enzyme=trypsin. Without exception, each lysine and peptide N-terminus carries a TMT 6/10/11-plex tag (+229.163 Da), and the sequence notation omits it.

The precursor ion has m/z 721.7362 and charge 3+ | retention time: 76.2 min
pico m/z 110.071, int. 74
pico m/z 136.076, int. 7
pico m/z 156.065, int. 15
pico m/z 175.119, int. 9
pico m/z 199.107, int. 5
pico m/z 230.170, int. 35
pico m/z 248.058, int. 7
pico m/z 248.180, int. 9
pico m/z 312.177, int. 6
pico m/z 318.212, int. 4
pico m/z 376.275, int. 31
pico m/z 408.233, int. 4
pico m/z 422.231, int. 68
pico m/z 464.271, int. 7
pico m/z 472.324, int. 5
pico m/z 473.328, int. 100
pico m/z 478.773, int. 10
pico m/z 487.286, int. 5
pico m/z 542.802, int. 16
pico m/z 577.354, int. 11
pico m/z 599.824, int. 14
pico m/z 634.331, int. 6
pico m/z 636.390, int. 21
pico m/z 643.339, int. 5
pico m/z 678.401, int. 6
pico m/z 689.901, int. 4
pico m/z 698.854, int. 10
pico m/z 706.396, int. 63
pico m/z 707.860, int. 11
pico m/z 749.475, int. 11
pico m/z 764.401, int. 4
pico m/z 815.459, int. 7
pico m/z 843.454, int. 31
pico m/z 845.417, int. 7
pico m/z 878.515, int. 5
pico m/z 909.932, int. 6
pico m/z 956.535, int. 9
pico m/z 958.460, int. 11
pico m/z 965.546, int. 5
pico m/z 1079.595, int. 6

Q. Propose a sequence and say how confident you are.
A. YALEHIQNSELYPK
How sure: 99%

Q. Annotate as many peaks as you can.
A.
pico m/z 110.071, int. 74 imm(H)
pico m/z 136.076, int. 7 imm(Y)
pico m/z 156.065, int. 15 ?
pico m/z 175.119, int. 9 ?
pico m/z 199.107, int. 5 ?
pico m/z 230.170, int. 35 cleaved tag
pico m/z 248.058, int. 7 ?
pico m/z 248.180, int. 9 ?
pico m/z 312.177, int. 6 ?
pico m/z 318.212, int. 4 ?
pico m/z 376.275, int. 31 y1
pico m/z 408.233, int. 4 ?
pico m/z 422.231, int. 68 b5++
pico m/z 464.271, int. 7 b2
pico m/z 472.324, int. 5 ?
pico m/z 473.328, int. 100 y2
pico m/z 478.773, int. 10 b6++
pico m/z 487.286, int. 5 ?
pico m/z 542.802, int. 16 b7++
pico m/z 577.354, int. 11 b3
pico m/z 599.824, int. 14 b8++
pico m/z 634.331, int. 6 b9-H2O++
pico m/z 636.390, int. 21 y3
pico m/z 643.339, int. 5 b9++
pico m/z 678.401, int. 6 a4
pico m/z 689.901, int. 4 ?
pico m/z 698.854, int. 10 b10-H2O++
pico m/z 706.396, int. 63 b4
pico m/z 707.860, int. 11 b10++
pico m/z 749.475, int. 11 y4
pico m/z 764.401, int. 4 b11++
pico m/z 815.459, int. 7 a5
pico m/z 843.454, int. 31 b5
pico m/z 845.417, int. 7 ?
pico m/z 878.515, int. 5 y5
pico m/z 909.932, int. 6 ?
pico m/z 956.535, int. 9 b6
pico m/z 958.460, int. 11 ?
pico m/z 965.546, int. 5 y6
pico m/z 1079.595, int. 6 y7

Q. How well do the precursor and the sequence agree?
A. The expected m/z is 721.7332, making the error +4.2 ppm.

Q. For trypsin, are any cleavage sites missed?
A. Zero.

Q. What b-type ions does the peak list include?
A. b2, b3, b4, b5, b6, b7, b8, b9, b10 and b11.

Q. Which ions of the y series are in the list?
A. y1, y2, y3, y4, y5, y6 and y7.